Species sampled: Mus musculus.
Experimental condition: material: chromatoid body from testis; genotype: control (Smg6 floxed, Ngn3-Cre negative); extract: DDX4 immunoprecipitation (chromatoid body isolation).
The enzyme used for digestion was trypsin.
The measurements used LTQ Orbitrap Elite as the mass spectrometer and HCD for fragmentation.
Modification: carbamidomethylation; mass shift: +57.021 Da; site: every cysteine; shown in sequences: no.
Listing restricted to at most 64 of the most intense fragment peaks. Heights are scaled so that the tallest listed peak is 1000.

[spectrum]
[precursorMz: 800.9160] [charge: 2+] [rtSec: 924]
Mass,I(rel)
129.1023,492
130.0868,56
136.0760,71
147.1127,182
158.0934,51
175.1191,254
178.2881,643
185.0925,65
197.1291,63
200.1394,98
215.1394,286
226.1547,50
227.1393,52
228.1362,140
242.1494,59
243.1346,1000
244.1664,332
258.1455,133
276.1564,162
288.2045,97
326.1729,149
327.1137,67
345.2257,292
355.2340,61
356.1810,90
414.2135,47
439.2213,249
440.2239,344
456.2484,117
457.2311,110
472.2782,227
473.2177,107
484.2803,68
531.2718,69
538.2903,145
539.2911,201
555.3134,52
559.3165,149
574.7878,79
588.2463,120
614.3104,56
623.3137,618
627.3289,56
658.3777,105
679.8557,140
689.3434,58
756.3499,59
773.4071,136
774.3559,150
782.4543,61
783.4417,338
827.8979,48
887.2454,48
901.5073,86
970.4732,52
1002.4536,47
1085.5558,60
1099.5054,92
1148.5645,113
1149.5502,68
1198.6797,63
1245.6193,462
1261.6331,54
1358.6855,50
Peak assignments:
| m/z | ion |
|---|---|
| 243.1346 | b2+ |
| 623.3137 | y11++ |
| 129.1023 | y1-H2O+ |
| 1245.6193 | y11+ |
| 215.1394 | a2+ |
| 472.2782 | y4+ |
| 147.1127 | y1+ |
| 276.1564 | y2+ |
| 326.1729 | internal PVE |
| 559.3165 | y5+ |
| 679.8557 | y12++ |
| 773.4071 | y7+ |
| 258.1455 | y2-H2O+ |
| 588.2463 | internal PSCKD |
| 1148.5645 | y10+ |
| 473.2177 | internal PSCK |
| 658.3777 | y6+ |
| 901.5073 | y8+ |
| 574.7878 | y10++ |
| 531.2718 | y9++ |
| 185.0925 | internal PS |
| 197.1291 | internal PV |
| 614.3104 | y11-H2O++ |
| 130.0868 | y1-NH3+ |
Plausible peptides:
- IEIPSCKDVSPVEK (almost certain)
Chemical formula: C69H117N17O24S; Intensity explained: 50%; Bonds covered: 11 of 13; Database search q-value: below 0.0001; Order taken from the database: I1-E2, P11-V12